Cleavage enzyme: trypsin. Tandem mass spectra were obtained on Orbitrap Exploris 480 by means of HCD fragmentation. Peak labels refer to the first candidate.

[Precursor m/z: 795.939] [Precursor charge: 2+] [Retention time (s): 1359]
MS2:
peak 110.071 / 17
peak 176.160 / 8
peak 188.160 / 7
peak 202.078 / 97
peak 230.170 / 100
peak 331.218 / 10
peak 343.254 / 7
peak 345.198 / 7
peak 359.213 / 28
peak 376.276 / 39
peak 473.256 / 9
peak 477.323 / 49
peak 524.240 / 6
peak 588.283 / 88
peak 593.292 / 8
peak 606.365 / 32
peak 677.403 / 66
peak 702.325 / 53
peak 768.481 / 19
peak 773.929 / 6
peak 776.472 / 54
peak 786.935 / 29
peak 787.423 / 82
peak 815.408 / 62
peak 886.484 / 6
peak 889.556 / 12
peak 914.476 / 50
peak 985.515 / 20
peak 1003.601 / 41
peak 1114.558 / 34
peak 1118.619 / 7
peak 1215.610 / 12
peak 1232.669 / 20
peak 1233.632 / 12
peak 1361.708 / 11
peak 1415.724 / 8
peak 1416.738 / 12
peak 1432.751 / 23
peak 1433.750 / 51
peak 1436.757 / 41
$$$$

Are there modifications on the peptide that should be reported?
Yes, as follows: a TMT 6/10/11-plex tag on the N-terminus and a TMT 6/10/11-plex tag on K10.

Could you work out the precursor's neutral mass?
1589.863 Da, from (m/z − 1.00728) × 2.

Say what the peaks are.
| m/z | ion |
|---|---|
| 376.276 | y1 +K[TMT6plex] |
| 477.323 | y2 +T |
| 606.365 | y3 +E |
| 677.403 | y4 +A |
| 776.472 | y5 +V |
| 889.556 | y6 +I |
| 1003.601 | y7 +N |
| 1118.619 | y8 +D |
| 1232.669 | y9 +N |
| 359.213 | b1 +[TMT6plex]-E |
| 473.256 | b2 +N |
| 588.283 | b3 +D |
| 702.325 | b4 +N |
| 815.408 | b5 +I |
| 914.476 | b6 +V |
| 985.515 | b7 +A |
| 1114.558 | b8 +E |
| 1215.610 | b9 +T |
| 331.218 | a1 |
| 886.484 | a6 |
| 786.935 | parent-H2O(2+) |
| 787.423 | parent-NH3(2+) |
| 230.170 | intact tag |

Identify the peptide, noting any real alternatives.
- [TMT6plex]-ENDNIVAETK[TMT6plex] [confident, 99%]

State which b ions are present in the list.
b1, b2, b3, b4, b5, b6, b7, b8 and b9.

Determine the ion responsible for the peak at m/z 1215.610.
The signal at m/z 1215.610 is annotated b9: the first 9 residues (ENDNIVAET), charge 1+.